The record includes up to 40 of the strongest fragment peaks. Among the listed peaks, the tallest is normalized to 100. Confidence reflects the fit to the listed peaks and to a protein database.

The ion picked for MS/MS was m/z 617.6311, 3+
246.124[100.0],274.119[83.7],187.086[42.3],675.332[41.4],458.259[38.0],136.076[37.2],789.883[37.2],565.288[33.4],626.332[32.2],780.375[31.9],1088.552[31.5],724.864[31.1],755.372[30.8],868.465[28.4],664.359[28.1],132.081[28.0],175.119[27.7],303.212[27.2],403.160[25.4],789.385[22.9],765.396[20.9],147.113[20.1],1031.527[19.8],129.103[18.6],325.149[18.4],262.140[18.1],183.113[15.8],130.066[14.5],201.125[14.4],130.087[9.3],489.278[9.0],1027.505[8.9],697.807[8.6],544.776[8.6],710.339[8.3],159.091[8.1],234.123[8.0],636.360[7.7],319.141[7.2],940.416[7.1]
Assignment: SWEVNFGYIEHGEKR - 0.99
Formula: C84H119N23O25 | Monoisotopic mass: 1849.8747 Da | Precursor error: -1.8 ppm | Backbone bonds with an ion: 11 of 14 | Source protein: Protein FRA10AC1 (FRA10AC1, Q70Z53) | Position in protein: 188-202 | Protein's organism: Homo sapiens | Neutral mass: 1849.871 Da | Order not fixed by the main ion series: S1-W2, N5-F6, G12-E13
Peak annotations: Imm-Y at 136.076, Imm-W at 159.091, y(1) at 175.119, a(2) at 246.124, b(2) at 274.119, y(2) at 303.212, int NFG at 319.141, b(3) at 403.160, y(4) at 489.278, y(9) 2+ at 544.776, y(5) at 626.332, y(11) 2+ at 675.332, y(12) 2+ at 724.864, y(6) at 755.372, y(13)-H2O 2+ at 780.375, y(13) 2+ at 789.385, y(13) 2+ isotope at 789.883, y(7) at 868.465, y(8) at 1031.527, y(9) at 1088.552

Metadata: The sample was sourced from Homo sapiens. Conditions of this sample: strain: LoVo. The peptides come from proteins digested with trypsin. The fragments were produced by HCD.